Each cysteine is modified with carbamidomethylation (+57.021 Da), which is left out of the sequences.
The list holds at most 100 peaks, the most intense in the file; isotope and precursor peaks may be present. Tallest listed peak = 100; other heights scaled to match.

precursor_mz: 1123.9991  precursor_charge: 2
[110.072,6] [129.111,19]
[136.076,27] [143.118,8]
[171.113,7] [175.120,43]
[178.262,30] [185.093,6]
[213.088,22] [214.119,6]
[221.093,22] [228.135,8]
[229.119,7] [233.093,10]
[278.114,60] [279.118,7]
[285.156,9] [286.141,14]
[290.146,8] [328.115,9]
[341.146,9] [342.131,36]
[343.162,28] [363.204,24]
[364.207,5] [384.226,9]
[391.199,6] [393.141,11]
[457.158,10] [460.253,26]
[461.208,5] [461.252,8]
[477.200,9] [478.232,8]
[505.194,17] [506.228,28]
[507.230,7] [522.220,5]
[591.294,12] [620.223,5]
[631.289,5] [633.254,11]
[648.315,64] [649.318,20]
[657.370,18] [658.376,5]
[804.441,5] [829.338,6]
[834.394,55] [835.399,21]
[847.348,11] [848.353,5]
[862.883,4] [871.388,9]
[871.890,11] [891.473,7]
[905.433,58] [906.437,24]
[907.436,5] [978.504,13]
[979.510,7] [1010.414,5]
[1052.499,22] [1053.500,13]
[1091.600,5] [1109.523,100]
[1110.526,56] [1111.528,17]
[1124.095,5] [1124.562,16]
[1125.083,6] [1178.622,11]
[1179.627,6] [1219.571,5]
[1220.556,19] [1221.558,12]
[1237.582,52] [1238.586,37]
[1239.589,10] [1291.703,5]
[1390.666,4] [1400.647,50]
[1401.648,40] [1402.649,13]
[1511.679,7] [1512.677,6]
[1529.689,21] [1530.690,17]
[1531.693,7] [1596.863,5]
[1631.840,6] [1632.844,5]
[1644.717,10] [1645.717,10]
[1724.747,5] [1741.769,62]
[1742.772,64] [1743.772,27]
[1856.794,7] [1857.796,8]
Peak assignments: 136.076 = imm(Y), 143.118 = int. GL-CO, 171.113 = int. GL, 175.120 = y1, 185.093 = int. DP-CO, 213.088 = int. DP, 221.093 = b2, 228.135 = int. GGL, 229.119 = int. LD, 278.114 = b3, 279.118 = b3 13C, 286.141 = int. GLD, 290.146 = y2, 328.115 = int. DPD, 342.131 = int. PDE, 343.162 = int. GGLD, 363.204 = a4, 364.207 = a4 13C, 391.199 = b4, 457.158 = int. DPDE, 460.253 = y4, 461.252 = y4 13C, 478.232 = a5, 505.194 = int. PDEY, 506.228 = b5, 507.230 = b5 13C, 591.294 = y5, 631.289 = y6-NH3, 633.254 = int. PDEYQ, 648.315 = y6, 649.318 = y6 13C, 829.338 = b8-H2O, 834.394 = y7, 835.399 = y7 13C, 847.348 = b8, 848.353 = b8 13C, 862.883 = y15-NH3²⁺, 871.388 = y15²⁺, 871.890 = y15²⁺ 13C, 905.433 = y8, 906.437 = y8 13C, 907.436 = y8 13C2, 1010.414 = b9, 1052.499 = y9, 1053.500 = y9 13C, 1109.523 = y10, 1110.526 = y10 13C, 1111.528 = y10 13C2, 1219.571 = y11-H2O, 1220.556 = y11-NH3, 1221.558 = y11-NH3 13C, 1237.582 = y11, 1238.586 = y11 13C, 1239.589 = y11 13C2, 1400.647 = y12, 1401.648 = y12 13C, 1402.649 = y12 13C2, 1511.679 = y13-H2O, 1512.677 = y13-H2O 13C, 1529.689 = y13, 1530.690 = y13 13C, 1531.693 = y13 13C2, 1644.717 = y14, 1645.717 = y14 13C, 1724.747 = y15-NH3, 1741.769 = y15, 1742.772 = y15 13C, 1743.772 = y15 13C2, 1856.794 = y16, 1857.796 = y16 13C
Plausible peptides:
1) YGGLDPDEYQGFAWGMGLDR: 99%
Precursor error: +4.3 ppm
Share of listed intensity explained: 85%
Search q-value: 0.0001
From protein: Phenylalanine--tRNA ligase alpha subunit (pheS, Q2KDK0)
Location: 300-319
Organism: Rhizobium etli
Observed mass: 2245.984 Da
Apparently also in the isolation window: NVAVIVSGPGAEATLAAGCPQDLSLSSFPVGAASR/3 at m/z 1123.91, with 214.119 = b2, 285.156 = b3, 384.226 = b4, 657.370 = y7, 804.441 = y8, 891.473 = y9, 978.504 = y10, 1178.622 = y12, 1291.703 = y13, 1631.840 = y16

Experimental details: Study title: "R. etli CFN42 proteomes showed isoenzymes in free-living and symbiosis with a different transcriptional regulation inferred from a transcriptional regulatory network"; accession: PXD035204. Sample origin: Rhizobium etli CFN 42. Conditions of this sample: strain: CFN42; material: free-living cells; setting: free-living culture; time: 6 h growth; medium: minimal medium with ammonium chloride and succinate. Peptides were generated by digestion with trypsin. Acquisition details: instrument LTQ, fragmentation HCD.